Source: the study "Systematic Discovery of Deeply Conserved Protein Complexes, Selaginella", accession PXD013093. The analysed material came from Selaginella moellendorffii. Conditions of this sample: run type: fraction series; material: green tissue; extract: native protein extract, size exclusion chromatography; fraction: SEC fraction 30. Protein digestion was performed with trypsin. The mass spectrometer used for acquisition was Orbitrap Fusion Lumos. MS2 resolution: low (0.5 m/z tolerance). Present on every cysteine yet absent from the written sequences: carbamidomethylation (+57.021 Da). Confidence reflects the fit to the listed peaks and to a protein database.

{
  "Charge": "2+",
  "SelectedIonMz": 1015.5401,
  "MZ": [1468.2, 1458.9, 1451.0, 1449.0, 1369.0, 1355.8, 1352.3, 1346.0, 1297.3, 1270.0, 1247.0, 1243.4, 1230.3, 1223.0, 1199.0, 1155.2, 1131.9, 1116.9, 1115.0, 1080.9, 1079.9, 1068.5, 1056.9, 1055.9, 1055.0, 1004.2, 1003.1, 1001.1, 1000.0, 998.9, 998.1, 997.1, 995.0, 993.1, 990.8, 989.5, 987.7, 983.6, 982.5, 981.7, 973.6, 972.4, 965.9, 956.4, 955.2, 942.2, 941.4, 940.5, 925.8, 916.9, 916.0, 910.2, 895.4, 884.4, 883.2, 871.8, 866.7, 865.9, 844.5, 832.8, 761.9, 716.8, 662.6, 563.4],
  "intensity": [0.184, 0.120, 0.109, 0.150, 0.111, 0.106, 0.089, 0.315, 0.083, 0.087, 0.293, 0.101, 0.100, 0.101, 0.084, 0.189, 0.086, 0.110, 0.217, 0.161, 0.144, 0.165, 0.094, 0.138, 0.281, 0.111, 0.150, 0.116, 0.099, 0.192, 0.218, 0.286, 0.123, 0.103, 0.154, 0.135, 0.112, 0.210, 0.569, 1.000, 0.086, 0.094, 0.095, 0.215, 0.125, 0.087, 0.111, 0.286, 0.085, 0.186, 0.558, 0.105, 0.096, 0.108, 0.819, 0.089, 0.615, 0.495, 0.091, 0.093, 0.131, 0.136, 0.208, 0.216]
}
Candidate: AEAAQTLVDNNAAVVGFALR - very high, 99%
Modifications: none
Precursor mass error: +3.1 ppm
Explained intensity: 18%
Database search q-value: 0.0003
Marked peaks: y5 = 563.4, y6 = 662.6, y8 = 832.8, y11 = 1131.9, y12 = 1247.0, y13 = 1346.0, y14 = 1458.9, y18++ = 916.0, b13 = 1270.0, b14 = 1369.0, b15-NH3 = 1451.0